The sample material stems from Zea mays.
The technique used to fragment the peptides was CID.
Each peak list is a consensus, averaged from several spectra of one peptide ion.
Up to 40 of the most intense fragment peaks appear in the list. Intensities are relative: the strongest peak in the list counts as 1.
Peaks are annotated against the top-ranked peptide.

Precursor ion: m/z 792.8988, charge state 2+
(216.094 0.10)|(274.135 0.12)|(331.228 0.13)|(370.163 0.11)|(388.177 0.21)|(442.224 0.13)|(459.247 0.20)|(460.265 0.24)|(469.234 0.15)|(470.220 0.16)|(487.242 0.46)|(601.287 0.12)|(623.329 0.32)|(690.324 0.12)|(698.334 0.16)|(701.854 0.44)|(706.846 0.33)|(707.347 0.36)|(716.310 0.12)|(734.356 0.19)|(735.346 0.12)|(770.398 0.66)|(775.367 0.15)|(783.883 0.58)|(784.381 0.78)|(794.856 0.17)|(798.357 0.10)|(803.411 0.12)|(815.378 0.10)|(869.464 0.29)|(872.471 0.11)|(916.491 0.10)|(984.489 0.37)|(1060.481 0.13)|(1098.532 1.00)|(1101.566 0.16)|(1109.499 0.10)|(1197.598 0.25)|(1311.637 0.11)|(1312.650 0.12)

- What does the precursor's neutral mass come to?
  1583.783 Da, found by subtracting 1.00728 from the m/z and multiplying the difference by 2.

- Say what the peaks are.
    331.228 y3 +IAK
  460.265 y4 +E
  623.329 y5 +Y
  770.398 y6 +F
  869.464 y7 +V
  984.489 y8 +D
  1098.532 y9 +N
  1197.598 y10 +V
  1311.637 y11 +N
  706.846 y12^2 +T
  274.135 b3 +TAT
  388.177 b4 +N
  487.242 b5 +V
  601.287 b6 +N
  716.310 b7 +D
  815.378 b8 +V
  698.334 y12-17^2
  370.163 b4-18
  469.234 b5-18
  470.220 b5-17
  798.357 b8-17
  459.247 a5
  783.883 precursor-18^2
  784.381 precursor-17^2
  216.094 internal TN
  707.347 y12^2 isotope
  1312.650 y11 isotope

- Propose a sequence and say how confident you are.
  TATNVNDVFYEIAK
How sure: almost certain, 99%